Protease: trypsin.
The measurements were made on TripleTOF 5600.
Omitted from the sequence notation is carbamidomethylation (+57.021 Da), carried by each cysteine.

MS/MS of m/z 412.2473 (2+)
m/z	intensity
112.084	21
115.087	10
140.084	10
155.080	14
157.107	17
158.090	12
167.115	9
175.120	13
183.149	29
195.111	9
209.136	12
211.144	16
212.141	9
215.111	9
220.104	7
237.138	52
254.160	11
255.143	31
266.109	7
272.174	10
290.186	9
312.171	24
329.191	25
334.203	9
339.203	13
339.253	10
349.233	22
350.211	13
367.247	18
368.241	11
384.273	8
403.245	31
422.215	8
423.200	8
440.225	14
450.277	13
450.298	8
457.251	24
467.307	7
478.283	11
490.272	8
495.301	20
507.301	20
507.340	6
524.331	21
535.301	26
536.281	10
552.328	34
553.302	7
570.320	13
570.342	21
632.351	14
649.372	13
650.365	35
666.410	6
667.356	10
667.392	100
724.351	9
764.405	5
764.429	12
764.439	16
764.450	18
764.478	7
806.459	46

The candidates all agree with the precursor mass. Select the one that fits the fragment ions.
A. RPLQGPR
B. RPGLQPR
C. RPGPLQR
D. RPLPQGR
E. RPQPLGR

Pick A, RPLQGPR. Matched b and y ions per candidate: 12 for A, 8 for B, 6 for C, 8 for D and 6 for E.

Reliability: confident
Peak annotations: 175.120 (y1 +R), 272.174 (y2 +P), 329.191 (y3 +G), 457.251 (y4 +Q), 570.342 (y5 +L), 667.392 (y6 +P), 334.203 (y6^2), 254.160 (b2 +RP), 367.247 (b3 +L), 495.301 (b4 +Q), 552.328 (b5 +G), 649.372 (b6 +P), 157.107 (y1-H2O), 158.090 (y1-NH3), 255.143 (y2-NH3), 312.171 (y3-NH3), 440.225 (y4-NH3), 553.302 (y5-NH3), 650.365 (y6-NH3), 237.138 (b2-NH3), 349.233 (b3-H2O), 350.211 (b3-NH3), 478.283 (b4-NH3), 535.301 (b5-NH3), 632.351 (b6-NH3), 339.253 (a3), 467.307 (a4), 524.331 (a5), 403.245 (p-H2O^2), 155.080 (int GP), 183.149 (int PL-CO), 211.144 (int PL), 339.203 (int PLQ)